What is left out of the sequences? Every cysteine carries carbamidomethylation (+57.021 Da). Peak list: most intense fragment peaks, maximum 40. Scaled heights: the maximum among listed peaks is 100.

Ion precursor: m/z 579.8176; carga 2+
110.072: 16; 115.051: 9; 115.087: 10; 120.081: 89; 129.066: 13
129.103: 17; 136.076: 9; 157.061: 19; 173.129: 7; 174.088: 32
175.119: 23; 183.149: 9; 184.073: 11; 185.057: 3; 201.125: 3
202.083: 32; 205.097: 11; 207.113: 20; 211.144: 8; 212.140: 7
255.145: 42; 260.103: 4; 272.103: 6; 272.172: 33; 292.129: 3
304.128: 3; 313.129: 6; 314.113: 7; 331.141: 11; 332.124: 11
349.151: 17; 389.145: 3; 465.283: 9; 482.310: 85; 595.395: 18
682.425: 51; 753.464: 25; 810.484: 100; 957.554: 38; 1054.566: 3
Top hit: NSFGASLPIPR
Certainty: 0.99
PTMs: none
Calculated mass: 1157.6193 Da
Matched intensity: 83%
Protein match: HAD-superfamily hydrolase (cut-1, V5IM63)
Location: 112-122
Protein's organism: Neurospora crassa
Observed mass: 1157.621 Da
Stretches of unproven order: N1-S2, P8-I9
Interpreted peaks: y1 175.119; y2 272.172; y4 482.310; y5 595.395; y6 682.425; y7 753.464; y8 810.484; y9 957.554; b2 202.083; b3 349.151; y2-NH3 255.145; y4-NH3 465.283; b2-H2O 184.073; b2-NH3 185.057; b3-H2O 331.141; b3-NH3 332.124; b4-NH3 389.145; a2 174.088; internal GA 129.066; internal SL-CO 173.129; internal LP-CO 183.149; internal SL 201.125; internal FG 205.097; internal LP 211.144; internal SFG 292.129; imm F 120.081

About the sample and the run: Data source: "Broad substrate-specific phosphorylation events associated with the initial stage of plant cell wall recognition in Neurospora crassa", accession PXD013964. Taxon: Neurospora crassa. The protease used was trypsin. These spectra were measured on Q Exactive.